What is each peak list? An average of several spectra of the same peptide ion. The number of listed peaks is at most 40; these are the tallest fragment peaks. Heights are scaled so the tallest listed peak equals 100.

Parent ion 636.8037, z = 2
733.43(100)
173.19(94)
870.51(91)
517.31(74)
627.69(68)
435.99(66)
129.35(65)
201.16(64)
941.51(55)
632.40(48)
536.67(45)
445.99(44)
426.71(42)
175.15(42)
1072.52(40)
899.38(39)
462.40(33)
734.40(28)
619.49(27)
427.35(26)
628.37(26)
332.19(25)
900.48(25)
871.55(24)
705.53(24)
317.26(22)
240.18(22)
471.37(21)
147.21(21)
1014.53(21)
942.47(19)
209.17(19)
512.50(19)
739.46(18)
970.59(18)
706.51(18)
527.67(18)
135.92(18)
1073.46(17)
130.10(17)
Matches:
1. SLMAHTDAEAAR (confidence 0.99)
Cleavages seen: 8 of 11
Residues the ladder does not order: S1-L2, A8-E9
Marked peaks: y1 175.15, y3 317.26, y5 517.31, y6 632.40, y7 733.43, y8 870.51, y8++ 435.99, y9 941.51, y9++ 471.37, y10 1072.52, y10++ 536.67, b2 201.16, b3 332.19, a2 173.19, p-H2O++ 627.69, y7 M+1 734.40, y8 M+1 871.55, y9 M+1 942.47, y10 M+1 1073.46

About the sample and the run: Taxon: Zea mays. Note that fragmentation was by HCD. MS2 resolution: low (0.5 m/z tolerance).